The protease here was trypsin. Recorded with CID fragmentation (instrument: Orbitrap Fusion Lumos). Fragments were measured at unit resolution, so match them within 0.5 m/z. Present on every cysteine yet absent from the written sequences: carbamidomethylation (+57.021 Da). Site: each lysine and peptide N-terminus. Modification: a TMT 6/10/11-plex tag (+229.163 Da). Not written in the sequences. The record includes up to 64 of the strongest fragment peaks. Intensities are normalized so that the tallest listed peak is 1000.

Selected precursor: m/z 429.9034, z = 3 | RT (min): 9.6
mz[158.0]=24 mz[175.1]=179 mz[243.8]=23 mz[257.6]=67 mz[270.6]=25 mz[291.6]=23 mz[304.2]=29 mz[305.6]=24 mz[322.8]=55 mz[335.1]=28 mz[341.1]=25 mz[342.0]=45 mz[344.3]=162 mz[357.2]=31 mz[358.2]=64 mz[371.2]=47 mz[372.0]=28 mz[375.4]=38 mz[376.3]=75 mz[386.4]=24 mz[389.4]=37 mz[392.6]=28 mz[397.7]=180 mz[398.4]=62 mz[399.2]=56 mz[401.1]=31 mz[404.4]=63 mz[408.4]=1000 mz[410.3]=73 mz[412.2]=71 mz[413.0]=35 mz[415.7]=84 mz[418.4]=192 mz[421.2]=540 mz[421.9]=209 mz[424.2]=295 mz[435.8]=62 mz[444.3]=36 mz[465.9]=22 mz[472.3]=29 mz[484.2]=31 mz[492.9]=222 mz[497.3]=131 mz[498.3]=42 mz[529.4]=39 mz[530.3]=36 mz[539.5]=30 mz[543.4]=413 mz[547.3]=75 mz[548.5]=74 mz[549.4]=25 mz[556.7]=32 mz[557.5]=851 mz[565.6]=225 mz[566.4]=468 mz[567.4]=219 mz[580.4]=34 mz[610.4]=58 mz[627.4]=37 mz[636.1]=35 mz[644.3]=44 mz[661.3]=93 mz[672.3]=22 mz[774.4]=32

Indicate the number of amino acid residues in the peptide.
8 residues long.

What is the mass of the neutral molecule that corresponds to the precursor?
With 1.00728 as the proton mass, (m/z − 1.00728) × 3 = 1286.688 Da.

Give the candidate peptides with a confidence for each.
QRLNENER
Match probability: 0.99
Could also be: none in contention

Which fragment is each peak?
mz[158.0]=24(?) mz[175.1]=179(y1) mz[243.8]=23(?) mz[257.6]=67(?) mz[270.6]=25(?) mz[291.6]=23(?) mz[304.2]=29(y2) mz[305.6]=24(?) mz[322.8]=55(?) mz[335.1]=28(?) mz[341.1]=25(?) mz[342.0]=45(?) mz[344.3]=162(?) mz[357.2]=31(?) mz[358.2]=64(b1) mz[371.2]=47(?) mz[372.0]=28(?) mz[375.4]=38(?) mz[376.3]=75(?) mz[386.4]=24(?) mz[389.4]=37(?) mz[392.6]=28(?) mz[397.7]=180(?) mz[398.4]=62(?) mz[399.2]=56(?) mz[401.1]=31(?) mz[404.4]=63(?) mz[408.4]=1000(?) mz[410.3]=73(?) mz[412.2]=71(?) mz[413.0]=35(?) mz[415.7]=84(?) mz[418.4]=192(y3) mz[421.2]=540(?) mz[421.9]=209(?) mz[424.2]=295(precursor-18^3+) mz[435.8]=62(?) mz[444.3]=36(?) mz[465.9]=22(?) mz[472.3]=29(?) mz[484.2]=31(?) mz[492.9]=222(b6^2+) mz[497.3]=131(b2-17) mz[498.3]=42(b2-17 M+1) mz[529.4]=39(?) mz[530.3]=36(?) mz[539.5]=30(?) mz[543.4]=413(?) mz[547.3]=75(y4) mz[548.5]=74(?) mz[549.4]=25(?) mz[556.7]=32(?) mz[557.5]=851(b7^2+) mz[565.6]=225(?) mz[566.4]=468(?) mz[567.4]=219(?) mz[580.4]=34(?) mz[610.4]=58(?) mz[627.4]=37(b3) mz[636.1]=35(?) mz[644.3]=44(?) mz[661.3]=93(y5) mz[672.3]=22(?) mz[774.4]=32(y6)

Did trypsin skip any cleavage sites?
Yes, 1; the enzyme did not cut after R2.

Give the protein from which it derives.
Tyrosine-protein phosphatase non-receptor type 2 (PTPN2, P17706), residues 370 to 377.

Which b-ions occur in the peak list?
b1, b3, b6 and b7.

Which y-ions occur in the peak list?
y1, y2, y3, y4, y5 and y6.